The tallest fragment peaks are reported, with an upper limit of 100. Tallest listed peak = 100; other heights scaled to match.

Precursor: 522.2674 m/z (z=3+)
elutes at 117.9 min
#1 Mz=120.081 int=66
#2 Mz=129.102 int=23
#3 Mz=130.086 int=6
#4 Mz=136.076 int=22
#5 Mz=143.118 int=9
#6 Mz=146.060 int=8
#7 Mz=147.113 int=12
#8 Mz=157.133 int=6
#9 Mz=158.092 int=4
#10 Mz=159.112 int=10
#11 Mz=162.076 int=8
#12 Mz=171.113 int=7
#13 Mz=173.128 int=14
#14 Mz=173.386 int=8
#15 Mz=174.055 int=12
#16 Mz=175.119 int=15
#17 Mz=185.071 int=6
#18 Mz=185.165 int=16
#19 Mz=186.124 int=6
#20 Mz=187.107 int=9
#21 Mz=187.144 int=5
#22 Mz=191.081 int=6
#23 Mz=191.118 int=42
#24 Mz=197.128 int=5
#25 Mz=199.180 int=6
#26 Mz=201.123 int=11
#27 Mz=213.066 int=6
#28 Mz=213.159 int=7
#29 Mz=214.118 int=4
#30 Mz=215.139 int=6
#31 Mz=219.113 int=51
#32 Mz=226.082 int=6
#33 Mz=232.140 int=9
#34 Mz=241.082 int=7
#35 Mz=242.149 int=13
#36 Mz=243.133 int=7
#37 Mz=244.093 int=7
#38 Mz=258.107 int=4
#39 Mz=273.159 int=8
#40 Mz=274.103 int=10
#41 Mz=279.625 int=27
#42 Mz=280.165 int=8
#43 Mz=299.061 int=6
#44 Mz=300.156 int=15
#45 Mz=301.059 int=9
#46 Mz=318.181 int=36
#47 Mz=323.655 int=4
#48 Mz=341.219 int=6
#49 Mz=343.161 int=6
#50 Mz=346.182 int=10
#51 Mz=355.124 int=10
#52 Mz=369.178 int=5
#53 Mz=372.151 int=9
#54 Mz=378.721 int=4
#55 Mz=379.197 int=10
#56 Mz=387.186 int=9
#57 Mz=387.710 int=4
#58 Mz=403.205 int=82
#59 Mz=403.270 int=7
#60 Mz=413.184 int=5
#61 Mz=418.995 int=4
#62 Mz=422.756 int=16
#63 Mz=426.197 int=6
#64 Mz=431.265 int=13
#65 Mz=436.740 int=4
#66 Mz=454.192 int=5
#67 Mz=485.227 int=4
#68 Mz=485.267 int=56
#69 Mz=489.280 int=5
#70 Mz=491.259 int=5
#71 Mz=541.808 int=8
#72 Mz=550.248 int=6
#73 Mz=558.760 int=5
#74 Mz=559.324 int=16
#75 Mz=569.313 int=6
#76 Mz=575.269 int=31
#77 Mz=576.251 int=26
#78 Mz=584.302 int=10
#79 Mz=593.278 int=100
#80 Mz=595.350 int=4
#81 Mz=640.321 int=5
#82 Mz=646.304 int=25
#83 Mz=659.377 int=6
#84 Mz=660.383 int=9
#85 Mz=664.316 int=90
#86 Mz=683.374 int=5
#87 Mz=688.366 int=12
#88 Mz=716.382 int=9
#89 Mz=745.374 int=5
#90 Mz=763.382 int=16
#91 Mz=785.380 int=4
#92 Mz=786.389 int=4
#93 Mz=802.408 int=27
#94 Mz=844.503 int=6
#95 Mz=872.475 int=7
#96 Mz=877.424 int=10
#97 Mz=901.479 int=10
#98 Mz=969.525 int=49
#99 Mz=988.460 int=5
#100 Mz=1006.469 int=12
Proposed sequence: FAVLQENVAW[+3.9949]GNGR [probable]
Molecular formula: C69H105N21O21
Theoretical neutral mass: 1563.7794 Da
Precursor mass error: +0.6 ppm
Bonds covered: 12 of 13
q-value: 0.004
Assignments: 593.278 is y5 | 664.316 is y6 | 403.205 is y4 | 120.081 is immonium F | 219.113 is b2 | 191.118 is a2 | 318.181 is b3 | 802.408 is b7 | 576.251 is y5-NH3 | 185.165 is int. VL-CO | 559.324 is b5 | 763.382 is y7 | 175.119 is y1 | 431.265 is b4 | 242.149 is int. LQ | 1006.469 is y9 | 688.366 is b6 | 346.182 is y3 | 877.424 is y8 | 901.479 is b8 | 143.118 is int. AV-CO | 372.151 is int. QEN | 232.140 is y2 | 213.159 is int. VL | 171.113 is int. AV | 403.270 is a4 | 244.093 is int. EN | 226.082 is int. EN-H2O | 186.124 is int. NV-CO | 341.219 is int. VLQ | 343.161 is int. ENV | 558.760 is y10-H2O 2+ | 988.460 is y9-H2O | 258.107 is int. QE | 214.118 is int. NV | 158.092 is y1-NH3 | 786.389 is b7-NH3 isotope | 785.380 is b7-NH3

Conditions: Sample conditions: organism: human gut microbiota; material: fecal microbes (stool). The digest was prepared with trypsin. Precursors were fragmented using HCD; instrument: Orbitrap Fusion.